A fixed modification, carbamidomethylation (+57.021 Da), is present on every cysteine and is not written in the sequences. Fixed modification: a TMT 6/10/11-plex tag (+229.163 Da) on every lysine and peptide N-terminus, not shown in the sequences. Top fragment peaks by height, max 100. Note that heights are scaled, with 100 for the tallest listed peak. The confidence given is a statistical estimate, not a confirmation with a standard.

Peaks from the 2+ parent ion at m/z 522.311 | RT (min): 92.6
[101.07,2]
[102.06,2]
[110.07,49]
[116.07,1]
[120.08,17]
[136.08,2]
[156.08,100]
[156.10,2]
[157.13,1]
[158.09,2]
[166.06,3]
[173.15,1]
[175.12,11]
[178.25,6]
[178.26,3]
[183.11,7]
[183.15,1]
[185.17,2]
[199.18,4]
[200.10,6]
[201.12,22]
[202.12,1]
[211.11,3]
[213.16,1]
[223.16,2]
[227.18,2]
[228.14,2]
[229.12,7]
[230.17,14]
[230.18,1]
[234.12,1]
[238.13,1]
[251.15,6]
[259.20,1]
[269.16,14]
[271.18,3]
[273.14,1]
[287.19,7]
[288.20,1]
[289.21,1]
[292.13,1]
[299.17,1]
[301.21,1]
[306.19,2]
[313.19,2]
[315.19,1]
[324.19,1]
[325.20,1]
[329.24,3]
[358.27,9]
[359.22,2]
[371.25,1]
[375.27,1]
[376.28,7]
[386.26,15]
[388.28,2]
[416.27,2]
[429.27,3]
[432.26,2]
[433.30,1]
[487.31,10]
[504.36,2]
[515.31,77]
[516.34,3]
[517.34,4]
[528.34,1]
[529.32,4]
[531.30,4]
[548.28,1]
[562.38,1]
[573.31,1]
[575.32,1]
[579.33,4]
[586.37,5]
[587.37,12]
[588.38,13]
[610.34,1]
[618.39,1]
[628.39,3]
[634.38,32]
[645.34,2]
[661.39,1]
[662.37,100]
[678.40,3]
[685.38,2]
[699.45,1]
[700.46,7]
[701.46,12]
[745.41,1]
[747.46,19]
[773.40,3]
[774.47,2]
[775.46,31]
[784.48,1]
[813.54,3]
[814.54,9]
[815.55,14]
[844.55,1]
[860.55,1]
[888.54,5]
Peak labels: y(1) at 156.08, y(2) at 269.16, y(4) at 529.32, b(1) at 287.19, b(2) at 386.26, b(3) at 515.31, b(4) at 662.37, b(5) at 775.46, b(6) at 888.54, y(2)-H2O at 251.15, a(1) at 259.20, a(2) at 358.27, a(3) at 487.31, a(4) at 634.38, a(5) at 747.46, a(6) at 860.55, int(IL-CO) at 199.18, int(VE-CO) at 201.12, int(VE-H2O) at 211.11, int(IL) at 227.18, int(VE) at 229.12, imm(E) at 102.06, imm(H) at 110.07, imm(F) at 120.08, whole tag at 230.17
Best candidate: GVEFILH
Reliability: highly likely
Modified residues: only the fixed ones
Calculated mass: 1042.6014 Da
Intensity explained: 71%
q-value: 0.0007
Taxon: Desulfitobacterium hafniense
Cleavage: one end was not made by the enzyme
Order not shown by the fragments: none

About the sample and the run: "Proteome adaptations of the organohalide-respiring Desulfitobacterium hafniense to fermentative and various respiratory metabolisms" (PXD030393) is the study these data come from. Species sampled: Desulfitobacterium hafniense DCB-2. Recorded for this sample: strain: DCB-2; material: cells; extract: OFF-Gel peptide fraction; fraction: 05. The proteins had been digested by trypsin. These are HCD spectra acquired on Orbitrap Fusion Lumos.